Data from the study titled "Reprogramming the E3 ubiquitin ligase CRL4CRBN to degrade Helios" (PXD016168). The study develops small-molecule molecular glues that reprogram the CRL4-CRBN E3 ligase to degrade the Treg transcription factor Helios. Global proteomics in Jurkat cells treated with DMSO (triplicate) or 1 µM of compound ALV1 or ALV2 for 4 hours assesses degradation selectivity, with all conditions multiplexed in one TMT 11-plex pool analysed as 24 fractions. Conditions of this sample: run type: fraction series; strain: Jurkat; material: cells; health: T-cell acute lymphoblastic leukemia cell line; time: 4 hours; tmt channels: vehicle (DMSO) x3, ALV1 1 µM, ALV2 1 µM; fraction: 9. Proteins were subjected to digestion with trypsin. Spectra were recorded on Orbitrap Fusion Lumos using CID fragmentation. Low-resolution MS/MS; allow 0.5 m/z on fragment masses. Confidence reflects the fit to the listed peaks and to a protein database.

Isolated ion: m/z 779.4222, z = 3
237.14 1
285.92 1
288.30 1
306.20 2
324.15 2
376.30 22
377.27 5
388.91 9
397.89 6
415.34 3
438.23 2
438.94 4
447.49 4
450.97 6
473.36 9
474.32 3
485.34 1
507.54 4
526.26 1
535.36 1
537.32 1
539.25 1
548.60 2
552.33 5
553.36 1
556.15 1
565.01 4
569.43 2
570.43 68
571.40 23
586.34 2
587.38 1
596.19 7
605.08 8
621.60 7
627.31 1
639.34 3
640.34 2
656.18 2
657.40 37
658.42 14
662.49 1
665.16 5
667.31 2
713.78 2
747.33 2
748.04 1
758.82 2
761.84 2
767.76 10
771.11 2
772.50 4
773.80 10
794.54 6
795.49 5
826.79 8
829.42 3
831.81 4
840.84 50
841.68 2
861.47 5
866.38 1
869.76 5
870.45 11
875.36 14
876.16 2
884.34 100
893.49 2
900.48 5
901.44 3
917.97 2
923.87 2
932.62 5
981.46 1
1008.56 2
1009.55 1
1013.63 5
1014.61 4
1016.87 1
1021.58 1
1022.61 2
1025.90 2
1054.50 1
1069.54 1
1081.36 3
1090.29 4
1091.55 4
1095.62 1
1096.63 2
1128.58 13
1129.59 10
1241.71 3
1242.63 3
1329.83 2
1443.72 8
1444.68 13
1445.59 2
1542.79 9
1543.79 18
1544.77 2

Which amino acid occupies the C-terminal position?
Lysine, written K.

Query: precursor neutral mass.
(m/z − 1.00728) × 3 = 2335.245 Da.

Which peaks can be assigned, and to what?
b(16)²⁺ (884.34), y(3) (570.43), b(15)²⁺ (840.84), y(4) (657.40), y(3) iso1 (571.40), y(1) (376.30), y(4) iso1 (658.42), b(10) (1128.58), b(10) iso1 (1129.59), b(14) (1542.79), y(2) (473.36), y(9)²⁺ (605.08), b(13) (1443.72), y(5) (794.54), b(8) (900.48), b(9) (1013.63), y(3)-H2O (552.33), b(17)²⁺ (932.62), y(1) iso1 (377.27), b(9)²⁺ (507.54), b(6) (772.50), b(9) iso1 (1014.61), y(6)²⁺ (447.49), b(8) iso1 (901.44), y(2) iso1 (474.32), y(4)-H2O (639.34), b(11) (1241.71), b(11) iso1 (1242.63), b(7) (829.42), b(4) (586.34), y(3)-H2O iso1 (553.36)

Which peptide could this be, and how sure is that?
[TMT6plex]-GPTTGEGALDLSDVHSPPK[TMT6plex]
Confidence in the match: 99%
Runners-up: n/a

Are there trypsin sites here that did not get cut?
Missed cleavages: none.